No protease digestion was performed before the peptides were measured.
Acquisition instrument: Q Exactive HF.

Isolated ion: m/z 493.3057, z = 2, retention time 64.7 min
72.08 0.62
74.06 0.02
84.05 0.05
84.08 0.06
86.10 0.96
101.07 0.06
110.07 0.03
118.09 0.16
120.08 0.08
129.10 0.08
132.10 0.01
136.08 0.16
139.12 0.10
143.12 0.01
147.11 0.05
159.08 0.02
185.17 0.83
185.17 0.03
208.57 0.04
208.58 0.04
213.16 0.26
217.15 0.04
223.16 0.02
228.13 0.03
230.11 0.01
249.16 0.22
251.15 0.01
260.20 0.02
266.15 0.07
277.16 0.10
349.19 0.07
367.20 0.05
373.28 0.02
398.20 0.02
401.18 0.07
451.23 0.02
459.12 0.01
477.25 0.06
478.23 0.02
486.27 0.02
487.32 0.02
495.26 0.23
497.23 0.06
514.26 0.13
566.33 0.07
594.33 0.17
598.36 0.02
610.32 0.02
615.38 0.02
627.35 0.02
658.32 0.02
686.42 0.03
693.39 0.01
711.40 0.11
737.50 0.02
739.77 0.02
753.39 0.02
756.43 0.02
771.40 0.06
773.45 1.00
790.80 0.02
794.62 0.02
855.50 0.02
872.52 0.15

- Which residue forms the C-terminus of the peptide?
  Residue: lysine (K).

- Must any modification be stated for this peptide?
  The answer is no.

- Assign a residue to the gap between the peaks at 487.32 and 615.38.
  Observed 128.06, residue mass 128.06, matched to glutamine (Q).

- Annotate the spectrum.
    147.11 y_1
  260.20 y_2
  373.28 y_3
  487.32 y_4
  615.38 y_5
  686.42 y_6
  773.45 y_7
  872.52 y_8
  213.16 b_2
  129.10 y_1-H2O
  756.43 y_7-NH3
  185.17 a_2
  159.08 int(SA)
  228.13 int(NL)
  401.18 int(SAQN)
  72.08 imm V
  84.05 imm Q-NH3
  84.08 imm K-NH3
  86.10 imm L/I
  101.07 imm Q

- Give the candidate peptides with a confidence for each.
  IVSAQNLLK, probability 99%

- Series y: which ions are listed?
  y1, y2, y3, y4, y5, y6, y7 and y8.

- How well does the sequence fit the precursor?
  Calculated m/z 493.3057 implies an error of +0.1 ppm.